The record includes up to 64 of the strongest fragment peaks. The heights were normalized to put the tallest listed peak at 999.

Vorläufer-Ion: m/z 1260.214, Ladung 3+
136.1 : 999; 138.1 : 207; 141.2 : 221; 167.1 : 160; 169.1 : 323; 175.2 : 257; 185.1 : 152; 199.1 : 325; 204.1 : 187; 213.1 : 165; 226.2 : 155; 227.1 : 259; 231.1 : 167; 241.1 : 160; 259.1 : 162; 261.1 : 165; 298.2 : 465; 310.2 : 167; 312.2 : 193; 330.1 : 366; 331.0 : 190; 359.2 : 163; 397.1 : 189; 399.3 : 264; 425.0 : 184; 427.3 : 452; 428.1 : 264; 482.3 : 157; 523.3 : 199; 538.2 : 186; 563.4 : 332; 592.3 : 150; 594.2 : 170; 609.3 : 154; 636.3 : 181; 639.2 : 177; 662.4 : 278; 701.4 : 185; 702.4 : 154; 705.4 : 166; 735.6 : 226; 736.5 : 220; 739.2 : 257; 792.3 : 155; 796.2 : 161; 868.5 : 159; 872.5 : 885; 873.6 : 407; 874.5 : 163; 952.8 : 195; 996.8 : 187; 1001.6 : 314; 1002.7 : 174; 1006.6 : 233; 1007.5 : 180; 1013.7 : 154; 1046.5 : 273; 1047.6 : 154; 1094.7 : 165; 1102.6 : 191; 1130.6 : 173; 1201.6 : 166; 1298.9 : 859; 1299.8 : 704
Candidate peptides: no peptide assigned
Observed mass: 3777.620 Da

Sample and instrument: Derived from Mus musculus. Instrument of acquisition: Orbitrap Fusion Lumos. Fragments were measured at unit resolution, so match them within 0.5 m/z.